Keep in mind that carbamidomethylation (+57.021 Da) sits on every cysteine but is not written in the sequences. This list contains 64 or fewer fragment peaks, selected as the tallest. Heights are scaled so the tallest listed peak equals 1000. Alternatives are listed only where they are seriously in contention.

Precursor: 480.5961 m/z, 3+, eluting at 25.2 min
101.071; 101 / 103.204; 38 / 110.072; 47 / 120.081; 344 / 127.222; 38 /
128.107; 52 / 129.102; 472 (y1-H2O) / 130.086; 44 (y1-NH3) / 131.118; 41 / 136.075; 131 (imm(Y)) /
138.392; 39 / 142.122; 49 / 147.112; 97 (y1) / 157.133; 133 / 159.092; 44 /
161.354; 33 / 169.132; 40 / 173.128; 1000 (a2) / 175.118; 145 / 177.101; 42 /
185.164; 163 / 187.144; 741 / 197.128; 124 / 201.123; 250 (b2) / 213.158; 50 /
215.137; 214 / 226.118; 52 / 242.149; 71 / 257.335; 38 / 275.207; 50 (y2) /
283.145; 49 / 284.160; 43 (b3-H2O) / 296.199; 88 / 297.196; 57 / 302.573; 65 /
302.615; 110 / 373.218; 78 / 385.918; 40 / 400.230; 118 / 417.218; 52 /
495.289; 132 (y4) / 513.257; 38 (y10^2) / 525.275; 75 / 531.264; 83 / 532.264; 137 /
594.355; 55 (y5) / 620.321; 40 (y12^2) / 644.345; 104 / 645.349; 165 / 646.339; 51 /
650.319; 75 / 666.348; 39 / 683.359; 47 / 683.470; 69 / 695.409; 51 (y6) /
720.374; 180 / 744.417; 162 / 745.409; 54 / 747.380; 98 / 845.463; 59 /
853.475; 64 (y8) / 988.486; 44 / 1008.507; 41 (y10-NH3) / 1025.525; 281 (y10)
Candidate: TVTLGDGTTVGYKK
How sure: high
Runners-up: none in contention
Mods: none; Matched intensity: 37%; Cleavages seen: 8 of 13; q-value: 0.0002; From protein: Amine oxidase domain-containing protein (ASPBRDRAFT_38309, A0A1L9UWC2); Position in protein: 273-286; Precursor neutral mass: 1438.766 Da

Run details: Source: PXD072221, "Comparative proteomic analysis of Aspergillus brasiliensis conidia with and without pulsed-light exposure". Sample species: Aspergillus brasiliensis CBS 101740. Sample details: strain: CBS 101740; material: conidia; treatment: untreated control; dose: 0 J/cm2. Digest: trypsin. Source instrument: Q Exactive HF.